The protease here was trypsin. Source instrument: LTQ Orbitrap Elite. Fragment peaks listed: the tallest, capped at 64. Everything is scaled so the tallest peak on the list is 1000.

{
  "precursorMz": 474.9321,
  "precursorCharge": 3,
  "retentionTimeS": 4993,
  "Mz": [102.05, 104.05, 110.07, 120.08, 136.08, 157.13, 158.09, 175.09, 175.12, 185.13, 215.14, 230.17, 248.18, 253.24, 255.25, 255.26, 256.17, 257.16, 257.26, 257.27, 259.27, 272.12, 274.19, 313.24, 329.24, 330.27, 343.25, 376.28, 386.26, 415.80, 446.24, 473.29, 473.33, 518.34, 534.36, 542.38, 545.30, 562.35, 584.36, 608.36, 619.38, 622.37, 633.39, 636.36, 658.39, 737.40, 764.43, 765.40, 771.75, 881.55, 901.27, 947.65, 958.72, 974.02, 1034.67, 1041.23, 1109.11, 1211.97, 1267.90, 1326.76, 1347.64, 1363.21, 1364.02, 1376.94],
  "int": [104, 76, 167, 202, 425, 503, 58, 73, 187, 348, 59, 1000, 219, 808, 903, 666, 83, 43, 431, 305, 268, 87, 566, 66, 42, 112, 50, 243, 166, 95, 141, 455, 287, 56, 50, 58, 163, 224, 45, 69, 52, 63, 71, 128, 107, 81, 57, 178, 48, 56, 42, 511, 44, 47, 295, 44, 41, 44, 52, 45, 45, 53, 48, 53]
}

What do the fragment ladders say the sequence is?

Precursor m/z = 474.9321, charge = 3+, neutral mass = 1421.774 Da.

Take water plus a proton (19.018) as the start and read the y series from the C-terminus:
y1 175.12: +156.10 = R
y2 274.19: +99.07 = V
y4 446.24: +172.05 = a gap that may be D + G (this step gives no order)
y5 545.30: +99.06 = V
y6 658.39: +113.09 = L/I
Mass difference, last y ion to MH+: 764.39 = a gap, left open

b ladder (N-terminus first), start = proton (1.007):
b2 473.29: +472.28 = a gap that may be D + K(+229.16) (this step gives no order)
b3 636.36: +163.07 = Y
b4 765.40: +129.04 = E

So far the sequence reads [472.28 Da]YELV[172.05 Da]VR, with masses in place of the unread parts. Leu and Ile weigh the same, so both are written L.

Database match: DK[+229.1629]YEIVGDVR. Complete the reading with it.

472.28: DK[+229.1629], 472.285 by calculation
172.05: GD, 172.048 by calculation
The whole peptide comes to 1421.772 Da, against 1421.774 measured.

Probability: 0.99
Fragment ions: 102.05 is E immonium, 136.08 is Y immonium, 158.09 is y1-NH3, 175.12 is y1, 230.17 is cleaved tag, 257.16 is y2-NH3, 272.12 is internal VGD, 274.19 is y2, 446.24 is y4, 473.29 is b2, 545.30 is y5, 608.36 is a3, 636.36 is b3, 658.39 is y6, 737.40 is a4, 765.40 is b4